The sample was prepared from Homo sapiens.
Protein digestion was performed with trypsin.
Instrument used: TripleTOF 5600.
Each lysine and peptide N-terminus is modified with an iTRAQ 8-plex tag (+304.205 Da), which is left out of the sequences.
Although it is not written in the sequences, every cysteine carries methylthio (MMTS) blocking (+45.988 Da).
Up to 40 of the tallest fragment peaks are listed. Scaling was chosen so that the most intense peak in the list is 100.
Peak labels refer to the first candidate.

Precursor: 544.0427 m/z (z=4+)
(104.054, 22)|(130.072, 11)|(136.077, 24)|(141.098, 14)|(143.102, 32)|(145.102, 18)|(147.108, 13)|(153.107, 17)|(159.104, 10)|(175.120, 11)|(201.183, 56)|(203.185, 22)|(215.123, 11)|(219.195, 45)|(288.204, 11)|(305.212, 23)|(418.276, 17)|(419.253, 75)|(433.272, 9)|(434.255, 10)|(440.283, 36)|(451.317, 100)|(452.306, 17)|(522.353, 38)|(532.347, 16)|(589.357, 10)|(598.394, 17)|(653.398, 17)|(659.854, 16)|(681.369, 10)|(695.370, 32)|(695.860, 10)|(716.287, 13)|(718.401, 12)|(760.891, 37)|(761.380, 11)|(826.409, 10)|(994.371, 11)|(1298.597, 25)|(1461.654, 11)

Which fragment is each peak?
451.317 -> y1, 522.353 -> y2, 653.398 -> y3, 419.253 -> b1, 532.347 -> b2, 589.357 -> b3, 718.401 -> b4, 659.854 -> b9++, 695.370 -> b10++, 760.891 -> b11++, 826.409 -> b12++, 104.054 -> immonium M, 305.212 -> cleaved tag

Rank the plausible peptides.
NLGESEIRDAMMAK (99%)

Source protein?
26S proteasome non-ATPase regulatory subunit 6 (PSMD6, Q15008), residues 94 to 107.

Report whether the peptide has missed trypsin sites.
Total missed: 1 (after R8).

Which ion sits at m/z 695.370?
Assignment for m/z 695.370: b10++, i.e. the first 10 residues (NLGESEIRDA), charge 2+.

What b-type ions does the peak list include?
b1, b2, b3, b4, b9, b10, b11 and b12.